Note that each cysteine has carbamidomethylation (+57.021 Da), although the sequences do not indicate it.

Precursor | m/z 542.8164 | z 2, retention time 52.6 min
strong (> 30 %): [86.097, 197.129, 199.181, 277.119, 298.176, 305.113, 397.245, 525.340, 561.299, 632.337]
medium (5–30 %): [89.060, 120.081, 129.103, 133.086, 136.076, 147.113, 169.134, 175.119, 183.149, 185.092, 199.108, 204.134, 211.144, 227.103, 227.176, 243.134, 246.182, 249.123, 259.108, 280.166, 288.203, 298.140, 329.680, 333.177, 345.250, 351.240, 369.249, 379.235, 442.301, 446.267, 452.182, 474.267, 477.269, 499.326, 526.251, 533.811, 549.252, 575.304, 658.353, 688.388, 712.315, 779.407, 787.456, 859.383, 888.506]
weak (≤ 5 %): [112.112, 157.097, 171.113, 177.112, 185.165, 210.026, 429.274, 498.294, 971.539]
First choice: (+26.02)-IGTVLELEGK 65%
Observed mass: 1083.618 Da
Peak labels: 86.097 [imm(L/I)], 298.176 [b3], 397.245 [b4], 197.129 [b2], 688.388 [y6], 169.134 [a2], 147.113 [y1], 204.134 [y2], 379.235 [b4-H2O], 369.249 [a4], 787.456 [y7], 333.177 [y3], 280.166 [b3-H2O], 575.304 [y5], 888.506 [y8], 533.811 [precursor-H2O 2+], 129.103 [y1-H2O], 112.112 [a1]

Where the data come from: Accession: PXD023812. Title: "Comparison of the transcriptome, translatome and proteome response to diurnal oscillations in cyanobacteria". The specimen is from Synechocystis sp. PCC 6803 substr. GT-I. Recorded for this sample: strain: PCC 6803 substrain GT-I; material: cells; medium: BG-11; setting: turbidostat photobioreactor, artificial day-night light regime, 7% CO2. Cleavage enzyme: trypsin. Mass spectrometer Q Exactive HF, fragmentation HCD.